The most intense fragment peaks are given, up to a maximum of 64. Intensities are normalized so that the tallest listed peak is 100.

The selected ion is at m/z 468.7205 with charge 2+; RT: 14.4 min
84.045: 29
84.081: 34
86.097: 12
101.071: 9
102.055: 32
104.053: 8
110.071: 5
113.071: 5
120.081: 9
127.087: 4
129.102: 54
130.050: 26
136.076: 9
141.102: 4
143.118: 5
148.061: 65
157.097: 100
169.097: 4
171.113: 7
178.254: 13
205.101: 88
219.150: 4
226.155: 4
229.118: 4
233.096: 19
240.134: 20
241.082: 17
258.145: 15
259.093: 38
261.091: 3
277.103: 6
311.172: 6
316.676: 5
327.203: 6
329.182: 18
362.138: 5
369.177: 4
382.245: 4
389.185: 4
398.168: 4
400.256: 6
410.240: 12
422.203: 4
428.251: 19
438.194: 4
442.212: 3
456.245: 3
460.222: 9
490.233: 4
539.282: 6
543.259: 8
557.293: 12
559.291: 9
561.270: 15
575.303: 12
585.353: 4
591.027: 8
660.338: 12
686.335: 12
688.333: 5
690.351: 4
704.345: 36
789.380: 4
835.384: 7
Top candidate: TMEKAVEE
Match confidence: 0.99
Mods: none | Elemental formula: C38H65N9O16S | Precursor error: -0.6 ppm | Matched intensity: 63% | Backbone bonds with an ion: 7 of 7 | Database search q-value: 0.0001 | Source protein: Endoplasmic reticulum chaperone BiP (HSPA5, P11021) | Position in protein: 593-600 | Protein's organism: Homo sapiens | Order taken from the database: none
Fragment annotation:
84.045: 29 imm(E-H2O)
84.081: 34 imm(K-NH3)
86.097: 12 unknown
101.071: 9 unknown
102.055: 32 imm(E)
104.053: 8 imm(M)
110.071: 5 unknown
113.071: 5 unknown
120.081: 9 unknown
127.087: 4 unknown
129.102: 54 unknown
130.050: 26 y1-H2O
136.076: 9 unknown
141.102: 4 unknown
143.118: 5 internal-AV-CO
148.061: 65 y1
157.097: 100 unknown
169.097: 4 unknown
171.113: 7 internal-AV
178.254: 13 unknown
205.101: 88 a2
219.150: 4 unknown
226.155: 4 unknown
229.118: 4 internal-VE
233.096: 19 b2
240.134: 20 internal-EK-H2O
241.082: 17 unknown
258.145: 15 internal-EK
259.093: 38 y2-H2O
261.091: 3 internal-ME
277.103: 6 y2
311.172: 6 internal-EKA-H2O
316.676: 5 unknown
327.203: 6 unknown
329.182: 18 internal-EKA
362.138: 5 b3
369.177: 4 unknown
382.245: 4 unknown
389.185: 4 internal-MEK
398.168: 4 unknown
400.256: 6 unknown
410.240: 12 unknown
422.203: 4 unknown
428.251: 19 internal-EKAV
438.194: 4 unknown
442.212: 3 unknown
456.245: 3 unknown
460.222: 9 internal-MEKA
490.233: 4 b4
539.282: 6 unknown
543.259: 8 b5-H2O
557.293: 12 y5-H2O
559.291: 9 unknown
561.270: 15 b5
575.303: 12 y5
585.353: 4 unknown
591.027: 8 unknown
660.338: 12 b6
686.335: 12 y6-H2O
688.333: 5 unknown
690.351: 4 unknown
704.345: 36 y6
789.380: 4 b7
835.384: 7 y7

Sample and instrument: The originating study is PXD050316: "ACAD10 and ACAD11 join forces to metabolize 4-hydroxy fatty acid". This sample is of Homo sapiens origin. Recorded for this sample: material: cell lysate affinity pull-down; extract: anti-HA pull-down. Cleaved with Glu-C. The peptide ions were fragmented by HCD; the mass spectrometer was Orbitrap Fusion Lumos.